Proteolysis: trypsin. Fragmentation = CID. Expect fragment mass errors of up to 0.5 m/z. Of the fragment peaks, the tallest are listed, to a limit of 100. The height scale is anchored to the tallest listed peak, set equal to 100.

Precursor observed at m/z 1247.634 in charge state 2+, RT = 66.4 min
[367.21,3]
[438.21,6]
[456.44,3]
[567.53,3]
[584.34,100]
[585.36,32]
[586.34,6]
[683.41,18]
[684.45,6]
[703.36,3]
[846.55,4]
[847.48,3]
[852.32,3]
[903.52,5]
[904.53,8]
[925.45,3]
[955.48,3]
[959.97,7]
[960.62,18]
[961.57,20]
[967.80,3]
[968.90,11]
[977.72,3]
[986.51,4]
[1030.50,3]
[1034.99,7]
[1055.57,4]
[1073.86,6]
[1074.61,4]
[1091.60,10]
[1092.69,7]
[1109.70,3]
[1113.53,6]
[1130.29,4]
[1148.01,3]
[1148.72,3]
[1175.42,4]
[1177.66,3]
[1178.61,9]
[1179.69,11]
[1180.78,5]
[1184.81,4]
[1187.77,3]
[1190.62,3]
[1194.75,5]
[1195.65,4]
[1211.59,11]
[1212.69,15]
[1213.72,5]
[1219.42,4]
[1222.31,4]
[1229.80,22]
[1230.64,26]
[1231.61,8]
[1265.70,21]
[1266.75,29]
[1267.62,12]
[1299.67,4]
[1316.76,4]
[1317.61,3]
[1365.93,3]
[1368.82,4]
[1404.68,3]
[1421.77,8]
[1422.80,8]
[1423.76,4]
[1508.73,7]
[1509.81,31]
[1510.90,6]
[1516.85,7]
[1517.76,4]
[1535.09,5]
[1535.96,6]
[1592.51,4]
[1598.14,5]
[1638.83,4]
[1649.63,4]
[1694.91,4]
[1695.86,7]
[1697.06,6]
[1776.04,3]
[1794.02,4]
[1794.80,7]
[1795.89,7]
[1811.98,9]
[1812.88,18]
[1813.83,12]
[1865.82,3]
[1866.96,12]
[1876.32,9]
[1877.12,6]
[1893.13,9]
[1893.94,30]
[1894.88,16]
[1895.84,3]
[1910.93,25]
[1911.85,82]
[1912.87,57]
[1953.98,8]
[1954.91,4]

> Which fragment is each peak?
567.53  y6-NH3
584.34  y6
585.36  y6 13C
683.41  y7
684.45  y7 13C
846.55  y8
903.52  y9
960.62  y10
986.51  b10
1055.57  b11-H2O
1074.61  y11-NH3
1091.60  y11
1092.69  y11 13C
1113.53  b12-NH3
1178.61  y12
1211.59  b13-H2O
1212.69  b13-NH3
1213.72  b13-NH3 13C
1229.80  b13
1265.70  y13
1299.67  b14-NH3
1316.76  b14
1317.61  b14 13C
1404.68  y15-NH3
1421.77  y15
1422.80  y15 13C
1508.73  y16
1516.85  b16-H2O
1694.91  y18
1794.80  b19-NH3
1795.89  b19-NH3 13C
1811.98  b19
1865.82  y20
1893.94  b20-NH3
1894.88  b20-NH3 13C
1910.93  b20

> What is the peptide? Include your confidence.
1. VTIIDSGNGESGVSSMGGYVPGVLAK	0.99

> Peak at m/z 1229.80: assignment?
That peak, m/z 1229.80, is b13: the first 13 residues (VTIIDSGNGESGV), charge 1+.

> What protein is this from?
Flotillin (SAMN02745229_00320, A0A1M5QHN4, Butyrivibrio fibrisolvens), residues 429 to 454.